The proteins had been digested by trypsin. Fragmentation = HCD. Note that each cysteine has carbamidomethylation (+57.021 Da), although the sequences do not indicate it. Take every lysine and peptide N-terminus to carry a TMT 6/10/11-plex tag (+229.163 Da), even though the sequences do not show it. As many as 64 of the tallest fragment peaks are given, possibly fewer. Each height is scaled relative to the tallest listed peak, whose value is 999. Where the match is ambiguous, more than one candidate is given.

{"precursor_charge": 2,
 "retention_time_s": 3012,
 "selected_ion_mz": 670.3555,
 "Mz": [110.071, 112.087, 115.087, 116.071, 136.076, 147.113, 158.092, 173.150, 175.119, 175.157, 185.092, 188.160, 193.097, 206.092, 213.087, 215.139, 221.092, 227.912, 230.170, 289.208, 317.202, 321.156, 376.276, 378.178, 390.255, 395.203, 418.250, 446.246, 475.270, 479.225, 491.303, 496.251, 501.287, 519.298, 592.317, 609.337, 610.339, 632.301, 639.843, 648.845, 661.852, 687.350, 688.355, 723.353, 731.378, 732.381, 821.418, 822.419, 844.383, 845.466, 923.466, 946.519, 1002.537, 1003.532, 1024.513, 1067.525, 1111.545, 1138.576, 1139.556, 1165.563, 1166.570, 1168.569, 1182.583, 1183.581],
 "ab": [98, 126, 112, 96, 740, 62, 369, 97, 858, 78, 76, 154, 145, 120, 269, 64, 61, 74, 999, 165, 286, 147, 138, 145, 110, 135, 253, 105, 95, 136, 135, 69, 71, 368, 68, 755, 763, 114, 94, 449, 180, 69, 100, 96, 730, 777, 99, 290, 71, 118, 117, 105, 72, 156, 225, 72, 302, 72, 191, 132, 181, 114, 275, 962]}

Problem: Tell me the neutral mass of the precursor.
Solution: Computed: 1338.696 Da. Method: (m/z − 1.00728) × 2.

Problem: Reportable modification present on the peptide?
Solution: None to report.

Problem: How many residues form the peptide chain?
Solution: Peptide length = 10 residues.

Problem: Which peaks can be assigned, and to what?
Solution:
mz,ion
175.12,y1 +R
395.20,y3 +GY
496.25,y4 +T
609.34,y5 +I
821.42,y7 +PD
317.20,b1 +S
418.25,b2 +T
519.30,b3 +T
731.38,b5 +PD
1002.54,b8 +ITG
158.09,y1-NH3
321.16,y2-NH3
378.18,y3-NH3
479.23,y4-NH3
501.29,b3-H2O
289.21,a1
390.26,a2
491.30,a3
185.09,int. PD-CO
193.10,int. GY-CO
213.09,int. PD
215.14,int. IT
221.09,int. GY
112.09,Imm-R-NH3
136.08,Imm-Y
230.17,tag ion

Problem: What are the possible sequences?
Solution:
* STTPDITGYR	near certain, 99%